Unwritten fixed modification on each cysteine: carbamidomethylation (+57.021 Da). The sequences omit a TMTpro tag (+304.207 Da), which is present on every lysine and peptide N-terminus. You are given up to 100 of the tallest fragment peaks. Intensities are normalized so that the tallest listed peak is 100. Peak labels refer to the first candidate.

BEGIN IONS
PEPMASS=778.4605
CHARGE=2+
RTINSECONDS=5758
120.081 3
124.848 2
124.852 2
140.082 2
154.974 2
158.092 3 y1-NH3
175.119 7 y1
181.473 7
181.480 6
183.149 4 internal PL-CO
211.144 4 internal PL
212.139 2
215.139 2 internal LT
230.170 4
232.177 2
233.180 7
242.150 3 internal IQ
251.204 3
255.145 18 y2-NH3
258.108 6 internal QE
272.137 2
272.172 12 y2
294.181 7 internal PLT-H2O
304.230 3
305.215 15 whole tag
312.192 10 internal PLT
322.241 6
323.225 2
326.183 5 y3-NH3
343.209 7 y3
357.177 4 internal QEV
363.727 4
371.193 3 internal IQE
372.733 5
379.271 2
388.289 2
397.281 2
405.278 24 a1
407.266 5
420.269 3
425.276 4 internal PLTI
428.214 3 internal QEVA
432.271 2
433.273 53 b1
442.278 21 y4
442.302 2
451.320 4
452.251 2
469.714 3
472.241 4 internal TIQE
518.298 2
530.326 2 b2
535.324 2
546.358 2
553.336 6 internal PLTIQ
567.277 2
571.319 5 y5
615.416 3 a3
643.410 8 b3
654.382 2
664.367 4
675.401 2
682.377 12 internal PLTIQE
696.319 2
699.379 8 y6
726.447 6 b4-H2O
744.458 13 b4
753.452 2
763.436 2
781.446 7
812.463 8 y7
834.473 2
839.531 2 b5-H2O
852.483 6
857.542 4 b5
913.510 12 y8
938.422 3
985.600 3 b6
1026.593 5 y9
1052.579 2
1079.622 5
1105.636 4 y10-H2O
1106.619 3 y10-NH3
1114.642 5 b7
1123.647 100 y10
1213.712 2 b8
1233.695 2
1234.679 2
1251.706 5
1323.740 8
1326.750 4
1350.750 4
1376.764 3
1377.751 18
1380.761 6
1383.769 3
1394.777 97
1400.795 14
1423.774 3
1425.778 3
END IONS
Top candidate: QPLTIQEVAPR
Probability correct: 0.99
Theoretical neutral mass: 1554.9054 Da
Mass error: +0.7 ppm
Matched intensity: 58%
Bonds covered: 10 of 10
From protein: Quinone oxidoreductase-like protein 2 (Cryzl2, Q3UNZ8)
Position in protein: 37-47
Order not shown by the fragments: none

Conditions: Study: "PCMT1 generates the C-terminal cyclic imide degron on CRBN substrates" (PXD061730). Organisms in this study: Homo sapiens and Mus musculus. The sample: run type: fraction series; material: hippocampus; tmt channels: wild type and Crbn knockout mice (4 each); fraction: 7. For digestion, trypsin was used. Note that the data were acquired on Orbitrap Eclipse with HCD fragmentation.